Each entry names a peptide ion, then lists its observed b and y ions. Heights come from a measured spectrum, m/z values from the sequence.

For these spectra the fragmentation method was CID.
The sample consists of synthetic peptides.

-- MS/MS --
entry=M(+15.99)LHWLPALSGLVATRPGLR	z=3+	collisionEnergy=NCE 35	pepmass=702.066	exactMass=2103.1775
m/z	relative abundance	Annotation
1506.814	1	b_14
1407.843	1	y_14
1405.766	1	b_13
1334.729	1	b_12
1310.790	1	y_13
1239.753	1	y_12
1235.661	1	b_11
1126.669	1	y_11
1122.576	1	b_10
1065.555	1	b_9
1039.637	1	y_10
982.616	1	y_9
978.523	1	b_8
965.540	3	b_18++
922.536	24	y_17++
869.532	1	y_8
865.439	1	b_7
854.007	100	y_16++
831.961	3	b_15++
794.402	1	b_6
770.463	1	y_7
760.967	66	y_15++
704.425	7	y_14++
697.349	1	b_5
667.868	2	b_12++
655.899	3	y_13++
620.380	3	y_12++
618.334	2	b_11++
598.378	2	y_5
584.265	6	b_4
563.838	2	y_11++
561.792	1	b_10++
533.281	1	b_9++
520.322	6	y_10++
442.277	5	y_4
435.269	1	y_8++
433.223	1	b_7++
398.186	9	b_3
397.705	1	b_6++
350.217	1	y_6++
349.178	1	b_5++
345.224	1	y_3
299.693	1	y_5++
288.203	1	y_2
261.127	2	b_2
221.642	1	y_4++

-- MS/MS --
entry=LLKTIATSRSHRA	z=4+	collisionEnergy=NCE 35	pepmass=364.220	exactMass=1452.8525
m/z	relative abundance	Annotation
741.487	1	b_7
713.380	1	y_6
670.891	1	y_12++
640.439	2	b_6
626.348	1	y_5
614.349	1	y_11++
569.402	5	b_5
550.302	21	y_10++
536.330	1	b_10++
499.778	6	y_9++
492.814	1	b_9++
470.247	1	y_4
456.318	5	b_4
447.597	100	y_12+++
443.236	73	y_8++
414.763	1	b_8++
409.902	73	y_11+++
407.718	79	y_7++
403.575	1	b_11+++
383.215	1	y_3
371.247	1	b_7++
357.194	13	y_6++
355.270	64	b_3
333.521	4	y_9+++
328.878	3	b_9+++
320.723	8	b_6++
313.678	1	y_5++
295.827	23	y_8+++
285.205	4	b_5++
272.147	10	y_7+++
246.156	1	y_2
238.465	1	y_6+++
235.627	1	y_4++
228.663	2	b_4++
227.175	12	b_2
209.454	1	y_5+++
192.111	1	y_3++
178.139	1	b_3++

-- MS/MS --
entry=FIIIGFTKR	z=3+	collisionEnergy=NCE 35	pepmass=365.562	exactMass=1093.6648
m/z	relative abundance	Annotation
721.436	1	y_6
691.418	1	b_6
608.352	3	y_5
551.330	1	y_4
544.349	1	b_5
487.328	1	b_4
474.305	4	y_8++
417.763	100	y_7++
404.262	1	y_3
374.244	1	b_3
361.221	1	y_6++
304.679	3	y_5++
303.214	1	y_2
276.169	1	y_4++
261.160	12	b_2
202.634	1	y_3++
175.119	1	y_1
152.111	1	y_2++

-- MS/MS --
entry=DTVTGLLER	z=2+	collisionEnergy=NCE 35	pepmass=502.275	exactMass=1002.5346
m/z	relative abundance	Annotation
829.430	5	b_8
787.467	42	y_7
700.388	12	b_7
688.399	100	y_6
587.351	76	y_5
587.304	76	b_6
530.330	10	y_4
474.219	5	b_5
444.761	1	y_8++
417.246	68	y_3
417.198	68	b_4
394.237	21	y_7++
344.703	2	y_6++
316.150	13	b_3
304.162	21	y_2
294.179	1	y_5++
217.082	17	b_2
175.119	4	y_1

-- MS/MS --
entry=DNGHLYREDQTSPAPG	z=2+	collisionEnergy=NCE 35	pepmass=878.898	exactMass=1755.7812
m/z	relative abundance	Annotation
1584.704	16	b_14
1416.614	19	b_12
1333.638	1	y_12
1329.582	8	b_11
1228.534	7	b_10
1220.554	2	y_11
1100.476	13	b_9
1057.491	2	y_10
985.449	2	b_8
856.406	15	b_7
841.382	12	b_15++
821.384	7	y_15++
792.856	100	b_14++
772.347	2	y_8
735.852	9	y_13++
708.811	20	b_12++
667.323	1	y_12++
665.295	2	b_11++
657.320	39	y_7
614.771	6	b_10++
610.781	3	y_11++
537.242	7	b_5
529.262	3	y_6
529.249	3	y_10++
493.228	6	b_8++
428.214	1	y_5
424.158	3	b_4
341.182	9	y_4

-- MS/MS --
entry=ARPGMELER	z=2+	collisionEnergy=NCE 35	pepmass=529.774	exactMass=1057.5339
m/z	relative abundance	Annotation
884.429	46	b_8
831.403	100	y_7
755.387	10	b_7
734.350	6	y_6
677.329	4	y_5
642.303	23	b_6
546.288	3	y_4
513.260	7	b_5
494.256	3	y_8++
442.718	3	b_8++
417.246	21	y_3
416.205	37	y_7++
382.220	2	b_4
378.197	1	b_7++
339.168	1	y_5++
325.198	1	b_3
321.655	1	b_6++
304.162	1	y_2
257.134	1	b_5++
228.146	17	b_2
175.119	15	y_1

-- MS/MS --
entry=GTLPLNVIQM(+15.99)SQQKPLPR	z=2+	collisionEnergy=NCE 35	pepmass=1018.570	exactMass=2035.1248
m/z	relative abundance	Annotation
1979.111	1	y_17
1862.020	4	b_17
1764.979	23	y_15
1764.968	23	b_16
1651.884	3	b_15
1554.842	42	y_13
1554.831	42	b_14
1440.799	18	y_12
1426.736	11	b_13
1341.731	64	y_11
1298.677	7	b_12
1228.647	48	y_10
1170.619	4	b_11
1100.588	28	y_9
1083.587	8	b_10
953.553	45	y_8
939.535	17	y_16++
936.551	15	b_9
931.514	8	b_17++
866.521	17	y_7
834.467	6	y_14++
826.445	4	b_15++
808.493	10	b_8
738.462	21	y_6
720.903	5	y_12++
695.409	8	b_7
671.369	3	y_11++
614.827	1	y_10++
610.404	34	y_5
596.340	2	b_6
482.309	100	y_4
482.297	100	b_5
385.256	2	y_3
369.213	1	b_4

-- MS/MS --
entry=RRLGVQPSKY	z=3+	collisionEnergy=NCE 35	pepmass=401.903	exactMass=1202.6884
m/z	relative abundance	Annotation
891.493	1	y_8
778.409	1	y_7
721.388	1	y_6
710.442	1	b_6
622.320	1	y_5
582.383	1	b_5
524.301	1	y_9++
511.815	100	b_9++
494.261	5	y_4
483.315	1	b_4
447.767	55	b_8++
446.250	1	y_8++
426.294	1	b_3
404.251	1	b_7++
397.208	1	y_3
389.708	12	y_7++
361.198	1	y_6++
355.725	17	b_6++
313.210	4	b_2
310.176	3	y_2
291.695	2	b_5++
247.634	1	y_4++
242.161	1	b_4++
213.650	1	b_3++
199.108	1	y_3++
182.081	18	y_1
157.108	1	b_2++

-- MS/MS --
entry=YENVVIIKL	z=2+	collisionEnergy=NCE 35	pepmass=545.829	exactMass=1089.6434
m/z	relative abundance	Annotation
959.556	14	b_8
927.587	4	y_8
831.461	100	b_7
798.545	93	y_7
718.377	40	b_6
684.502	16	y_6
605.293	37	b_5
585.433	69	y_5
506.225	45	b_4
486.365	49	y_4
480.282	31	b_8++
464.297	1	y_8++
407.156	16	b_3
399.776	1	y_7++
373.281	30	y_3
342.755	1	y_6++
293.220	39	y_5++
293.113	39	b_2
260.197	71	y_2

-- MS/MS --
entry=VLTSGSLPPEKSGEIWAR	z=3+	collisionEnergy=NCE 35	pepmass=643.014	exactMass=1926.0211
m/z	relative abundance	Annotation
1109.620	1	b_11
1075.553	1	y_9
981.525	1	b_10
946.510	1	y_8
914.484	3	y_17++
876.962	1	b_17++
857.942	100	y_16++
852.483	1	b_9
841.443	1	b_16++
818.416	3	y_7
807.418	16	y_15++
763.902	14	y_14++
755.430	1	b_8
748.404	3	b_15++
735.391	2	y_13++
731.383	3	y_6
691.875	6	y_12++
691.862	6	b_14++
674.362	2	y_5
658.377	5	b_7
635.333	25	y_11++
627.340	2	b_13++
555.314	1	b_11++
545.319	3	y_4
545.293	3	b_6
538.280	1	y_9++
473.759	1	y_8++
458.261	1	b_5
432.235	4	y_3
409.711	1	y_7++
401.239	1	b_4
366.195	1	y_6++
314.207	3	b_3
273.163	1	y_4++
246.156	1	y_2
213.160	5	b_2

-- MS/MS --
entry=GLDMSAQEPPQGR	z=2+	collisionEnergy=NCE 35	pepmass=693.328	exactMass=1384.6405
m/z	relative abundance	Annotation
1215.542	1	y_11
1211.536	2	b_12
1154.515	9	b_11
1100.515	1	y_10
1026.456	1	b_10
969.475	8	y_9
929.403	3	b_9
882.443	9	y_8
832.351	59	b_8
811.406	10	y_7
703.308	3	b_7
683.347	32	y_6
664.817	10	y_12++
608.275	9	y_11++
575.249	5	b_6
554.305	100	y_5
550.761	2	y_10++
504.212	4	b_5
485.241	1	y_9++
457.252	5	y_4
417.180	3	b_4
406.206	1	y_7++
360.199	1	y_3
342.177	1	y_6++
286.140	2	b_3
232.140	4	y_2

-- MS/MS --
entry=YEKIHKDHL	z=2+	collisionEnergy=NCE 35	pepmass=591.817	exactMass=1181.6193
m/z	relative abundance	Annotation
1051.532	2	b_8
914.473	16	b_7
890.521	23	y_7
799.446	25	b_6
762.426	29	y_6
671.351	29	b_5
649.342	48	y_5
534.292	46	b_4
526.270	100	b_8++
512.283	44	y_4
445.764	51	y_7++
421.208	6	b_3
384.188	27	y_3
336.179	2	b_5++
293.113	17	b_2
269.161	47	y_2